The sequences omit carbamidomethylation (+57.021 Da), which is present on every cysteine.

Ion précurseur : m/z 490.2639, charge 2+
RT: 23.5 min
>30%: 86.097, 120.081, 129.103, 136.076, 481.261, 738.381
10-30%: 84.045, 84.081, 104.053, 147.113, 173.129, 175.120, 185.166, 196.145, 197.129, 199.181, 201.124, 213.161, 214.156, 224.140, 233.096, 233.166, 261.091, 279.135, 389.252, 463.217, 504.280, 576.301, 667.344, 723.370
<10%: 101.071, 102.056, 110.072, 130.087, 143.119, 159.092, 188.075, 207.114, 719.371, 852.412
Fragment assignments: Imm-Q-NH3 84.045, Imm-L/I 86.097, a1 101.071, Imm-Y 136.076, y1 175.120, a2 214.156, b2-H2O 224.140, y3 389.252, precursor-H2O++ 481.261, y4 504.280, y5 667.344, y6 738.381
First choice: QLAYDTIR
Confidence: firm
Alternatives: -
PTMs: none | Calculated monoisotopic mass: 978.5134 Da | Error: -0.2 ppm | Cleavages seen: 5 of 7 | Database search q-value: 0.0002 | Order not shown by the fragments: Q1-L2, T6-I7

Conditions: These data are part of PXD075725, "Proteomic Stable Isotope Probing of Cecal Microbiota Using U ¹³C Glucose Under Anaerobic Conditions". The sample: organism: mouse cecal microbiota; treatment: 100% U-13C glucose labelling; medium: deoxygenated M9 medium with 0.3 g/L sodium thioglycolate; setting: anaerobic incubation. Protease used: trypsin. The measurements used Orbitrap Fusion Lumos as the mass spectrometer and HCD for fragmentation.